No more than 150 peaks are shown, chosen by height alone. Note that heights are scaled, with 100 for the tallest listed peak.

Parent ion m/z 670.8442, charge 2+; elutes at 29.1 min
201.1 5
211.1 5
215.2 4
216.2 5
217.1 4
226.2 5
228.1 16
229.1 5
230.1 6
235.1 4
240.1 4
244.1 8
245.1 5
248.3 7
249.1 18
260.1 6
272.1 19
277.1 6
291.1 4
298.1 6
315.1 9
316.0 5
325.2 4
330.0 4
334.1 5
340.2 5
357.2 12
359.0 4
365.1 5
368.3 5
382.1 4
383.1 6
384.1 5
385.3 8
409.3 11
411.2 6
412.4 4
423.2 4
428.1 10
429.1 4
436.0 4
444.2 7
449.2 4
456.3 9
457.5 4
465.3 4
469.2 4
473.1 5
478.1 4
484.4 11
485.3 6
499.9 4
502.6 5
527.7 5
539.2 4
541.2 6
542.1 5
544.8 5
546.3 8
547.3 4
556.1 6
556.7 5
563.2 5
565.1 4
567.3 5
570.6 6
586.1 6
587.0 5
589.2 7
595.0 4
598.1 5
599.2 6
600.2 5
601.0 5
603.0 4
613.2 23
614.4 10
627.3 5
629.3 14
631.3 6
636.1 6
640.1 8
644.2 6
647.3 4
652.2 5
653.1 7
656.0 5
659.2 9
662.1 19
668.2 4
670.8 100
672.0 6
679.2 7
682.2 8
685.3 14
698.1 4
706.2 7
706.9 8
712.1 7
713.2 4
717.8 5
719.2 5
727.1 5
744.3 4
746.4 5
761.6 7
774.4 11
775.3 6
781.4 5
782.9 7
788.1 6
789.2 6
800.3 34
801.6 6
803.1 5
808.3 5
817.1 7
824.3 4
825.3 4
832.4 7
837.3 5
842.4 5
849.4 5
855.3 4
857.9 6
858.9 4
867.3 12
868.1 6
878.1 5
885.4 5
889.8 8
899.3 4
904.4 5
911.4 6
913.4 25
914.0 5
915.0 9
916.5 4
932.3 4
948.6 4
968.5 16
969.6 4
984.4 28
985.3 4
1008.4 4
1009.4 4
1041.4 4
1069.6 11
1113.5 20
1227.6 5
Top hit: INEAIDEGNPLR
Confidence in the match: 0.98
PTMs: none
Chemical formula: C56H93N17O21
Error: +0.5 ppm
Explained intensity: 20%
Backbone bonds with an ion: 8 of 11
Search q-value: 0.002
Species: Homo sapiens
Neutral mass: 1339.674 Da
Peptide ends: one end was not made by the enzyme
Residues whose order the peaks leave open: E7-G8, P10-R12
What each peak is: [(800.3, "y7"), (984.4, "y9"), (913.4, "y8"), (1113.5, "y10"), (662.1, "precursor-H2O^2"), (228.1, "b2"), (685.3, "y6"), (357.2, "b3"), (428.1, "b4"), (385.3, "y3"), (411.2, "b4-NH3"), (541.2, "b5"), (211.1, "b2-NH3"), (842.4, "b8"), (1227.6, "y11"), (985.3, "y9 M+1"), (539.2, "y5-NH3"), (429.1, "b4 M+1")]

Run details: Species sampled: Homo sapiens. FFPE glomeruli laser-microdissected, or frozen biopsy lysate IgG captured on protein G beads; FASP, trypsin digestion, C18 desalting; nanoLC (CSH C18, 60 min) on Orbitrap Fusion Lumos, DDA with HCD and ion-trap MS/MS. The proteins were cleaved with trypsin. Fragment spectra were generated by HCD and measured on Orbitrap Fusion Lumos. Low-resolution MS/MS; allow 0.5 m/z on fragment masses.